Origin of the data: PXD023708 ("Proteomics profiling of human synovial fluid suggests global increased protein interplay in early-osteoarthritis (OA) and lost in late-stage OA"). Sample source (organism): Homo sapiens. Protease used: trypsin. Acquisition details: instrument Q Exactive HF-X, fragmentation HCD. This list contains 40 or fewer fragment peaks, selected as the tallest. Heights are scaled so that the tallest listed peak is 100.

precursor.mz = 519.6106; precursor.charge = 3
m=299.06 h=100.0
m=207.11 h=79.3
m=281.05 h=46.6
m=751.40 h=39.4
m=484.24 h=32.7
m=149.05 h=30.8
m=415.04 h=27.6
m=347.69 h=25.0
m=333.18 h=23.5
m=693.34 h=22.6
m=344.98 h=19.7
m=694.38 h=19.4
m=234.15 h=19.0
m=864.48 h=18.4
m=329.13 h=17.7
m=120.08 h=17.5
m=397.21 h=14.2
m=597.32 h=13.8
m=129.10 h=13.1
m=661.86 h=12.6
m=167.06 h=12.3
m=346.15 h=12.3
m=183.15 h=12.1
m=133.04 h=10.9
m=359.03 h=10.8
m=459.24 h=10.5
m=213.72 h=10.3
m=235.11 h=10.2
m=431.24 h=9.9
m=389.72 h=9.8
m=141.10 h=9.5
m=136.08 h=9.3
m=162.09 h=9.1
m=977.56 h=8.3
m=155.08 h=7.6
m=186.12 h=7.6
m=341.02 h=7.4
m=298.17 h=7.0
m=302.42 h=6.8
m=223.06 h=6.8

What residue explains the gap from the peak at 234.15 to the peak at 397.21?
The gap amounts to 163.06; the matching residue is tyrosine (Y) at residue mass 163.06.

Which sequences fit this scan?
SFC[Carbamidomethyl]K[Carbamidomethyl]ILGPLSYSK - 0.90

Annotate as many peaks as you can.
m/z 120.08: Imm-F
m/z 129.10: y(1)-H2O
m/z 133.04: Imm-C(cam)
m/z 136.08: Imm-Y
m/z 155.08: internal GP
m/z 207.11: a(2)
m/z 234.15: y(2)
m/z 235.11: b(2)
m/z 298.17: internal PLS
m/z 346.15: internal C[Carbamidomethyl]K[Carbamidomethyl]
m/z 347.69: y(6)++
m/z 397.21: y(3)
m/z 459.24: internal C[Carbamidomethyl]K[Carbamidomethyl]I
m/z 484.24: y(4)
m/z 597.32: y(5)
m/z 661.86: y(11)++
m/z 693.34: b(5)
m/z 694.38: y(6)
m/z 751.40: y(7)
m/z 864.48: y(8)
m/z 977.56: y(9)

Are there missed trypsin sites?
No, none.

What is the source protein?
Lumican (LUM, P51884), residues 293 to 305.

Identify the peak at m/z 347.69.
m/z 347.69 corresponds to y(6)++, i.e. the last 6 residues (PLSYSK), charge 2+.

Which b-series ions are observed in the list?
b2 and b5.